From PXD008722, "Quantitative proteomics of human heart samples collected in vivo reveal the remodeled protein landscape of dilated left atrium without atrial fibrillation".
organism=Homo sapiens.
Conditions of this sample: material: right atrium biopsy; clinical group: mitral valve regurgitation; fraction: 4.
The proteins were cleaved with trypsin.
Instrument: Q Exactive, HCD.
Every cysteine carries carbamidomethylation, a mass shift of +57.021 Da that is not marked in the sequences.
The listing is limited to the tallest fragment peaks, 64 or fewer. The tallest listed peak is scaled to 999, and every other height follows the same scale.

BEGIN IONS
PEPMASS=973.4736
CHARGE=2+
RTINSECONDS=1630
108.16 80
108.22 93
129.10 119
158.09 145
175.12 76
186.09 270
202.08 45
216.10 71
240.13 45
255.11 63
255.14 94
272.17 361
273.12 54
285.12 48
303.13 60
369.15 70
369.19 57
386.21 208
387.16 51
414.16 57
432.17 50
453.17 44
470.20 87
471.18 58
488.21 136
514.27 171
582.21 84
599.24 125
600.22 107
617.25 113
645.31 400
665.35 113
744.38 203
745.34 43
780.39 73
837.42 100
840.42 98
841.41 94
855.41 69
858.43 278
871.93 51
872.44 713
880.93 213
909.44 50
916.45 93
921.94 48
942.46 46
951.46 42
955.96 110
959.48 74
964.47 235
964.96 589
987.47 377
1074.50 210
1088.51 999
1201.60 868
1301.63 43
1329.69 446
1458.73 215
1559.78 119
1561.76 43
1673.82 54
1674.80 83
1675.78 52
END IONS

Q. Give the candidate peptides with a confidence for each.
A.
* NASNTEKLTDQVMQNPR (secure, 99%)

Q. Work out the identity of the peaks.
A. a2 = 158.09, y1 = 175.12, b2 = 186.09, internal SN = 202.08, internal NT = 216.10, b3-H2O = 255.11, y2-NH3 = 255.14, y2 = 272.17, b3 = 273.12, internal SNT-H2O = 285.12, internal SNT = 303.13, b4-H2O = 369.15, y3-NH3 = 369.19, y3 = 386.21, b4 = 387.16, internal SNTE = 432.17, b5-H2O = 470.20, b5-NH3 = 471.18, b5 = 488.21, y4 = 514.27, b6-H2O = 599.24, b6-NH3 = 600.22, b6 = 617.25, y5 = 645.31, y11++ = 665.35, y6 = 744.38, b7 = 745.34, y13++ = 780.39, y14++ = 837.42, b8-H2O = 840.42, b8-NH3 = 841.41, y7-NH3 = 855.41, b8 = 858.43, y15-H2O++ = 871.93, y7 = 872.44, y15++ = 880.93, y16++ = 916.45, b9-NH3 = 942.46, b9 = 959.48, parent-H2O++ = 964.47, parent-NH3++ = 964.96, y8 = 987.47, b10 = 1074.50, y9 = 1088.51, y10 = 1201.60, b12 = 1301.63, y11 = 1329.69, y12 = 1458.73, y13 = 1559.78, y14 = 1673.82

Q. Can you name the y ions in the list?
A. y1, y2, y3, y4, y5, y6, y7, y8, y9, y10, y11, y12, y13, y14, y15 and y16.